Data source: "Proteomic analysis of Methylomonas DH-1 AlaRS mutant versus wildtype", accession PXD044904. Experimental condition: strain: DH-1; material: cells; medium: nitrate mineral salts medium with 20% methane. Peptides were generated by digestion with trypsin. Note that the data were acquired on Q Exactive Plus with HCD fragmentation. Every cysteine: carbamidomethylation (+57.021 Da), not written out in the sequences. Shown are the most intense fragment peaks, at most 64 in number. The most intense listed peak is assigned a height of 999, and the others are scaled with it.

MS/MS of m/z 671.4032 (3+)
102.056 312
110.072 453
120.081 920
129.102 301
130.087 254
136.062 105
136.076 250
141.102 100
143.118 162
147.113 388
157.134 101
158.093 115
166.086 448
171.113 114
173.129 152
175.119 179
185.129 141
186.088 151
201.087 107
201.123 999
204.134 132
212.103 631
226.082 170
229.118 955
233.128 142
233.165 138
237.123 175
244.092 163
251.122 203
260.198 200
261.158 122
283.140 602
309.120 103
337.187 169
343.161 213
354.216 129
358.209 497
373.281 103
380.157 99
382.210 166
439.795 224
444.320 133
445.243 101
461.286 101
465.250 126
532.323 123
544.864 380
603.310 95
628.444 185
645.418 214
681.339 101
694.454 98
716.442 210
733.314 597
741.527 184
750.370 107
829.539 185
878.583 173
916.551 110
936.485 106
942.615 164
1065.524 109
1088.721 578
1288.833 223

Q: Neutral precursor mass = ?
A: 2011.188 Da, where the mass equals 3 times (m/z − 1.00728).

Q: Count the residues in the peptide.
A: 19 residues.

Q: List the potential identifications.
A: VENPNAVSLPLHLAIALLK
Estimated probability: 0.99

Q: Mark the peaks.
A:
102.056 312 immonium E
110.072 453 immonium H
120.081 920 unassigned
129.102 301 y1-H2O+
130.087 254 y1-NH3+
136.062 105 unassigned
136.076 250 unassigned
141.102 100 unassigned
143.118 162 unassigned
147.113 388 y1+
157.134 101 unassigned
158.093 115 unassigned
166.086 448 unassigned
171.113 114 unassigned
173.129 152 unassigned
175.119 179 unassigned
185.129 141 unassigned
186.088 151 unassigned
201.087 107 unassigned
201.123 999 a2+
204.134 132 unassigned
212.103 631 unassigned
226.082 170 unassigned
229.118 955 b2+
233.128 142 unassigned
233.165 138 unassigned
237.123 175 unassigned
244.092 163 unassigned
251.122 203 unassigned
260.198 200 y2+
261.158 122 unassigned
283.140 602 int PNA
309.120 103 unassigned
337.187 169 unassigned
343.161 213 b3+
354.216 129 unassigned
358.209 497 unassigned
373.281 103 y3+
380.157 99 unassigned
382.210 166 int PNAV
439.795 224 y8++
444.320 133 y4+
445.243 101 unassigned
461.286 101 int LPLH
465.250 126 unassigned
532.323 123 int PLHLA
544.864 380 y10++
603.310 95 unassigned
628.444 185 y6+
645.418 214 unassigned
681.339 101 unassigned
694.454 98 y13++
716.442 210 unassigned
733.314 597 unassigned
741.527 184 y7+
750.370 107 unassigned
829.539 185 unassigned
878.583 173 y8+
916.551 110 unassigned
936.485 106 unassigned
942.615 164 unassigned
1065.524 109 unassigned
1088.721 578 y10+
1288.833 223 y12+

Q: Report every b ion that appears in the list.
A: b2 and b3.

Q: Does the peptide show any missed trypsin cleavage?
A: Missed sites: 0.

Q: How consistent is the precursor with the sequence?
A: Error in ppm: +2.4 (calculated m/z 671.4016).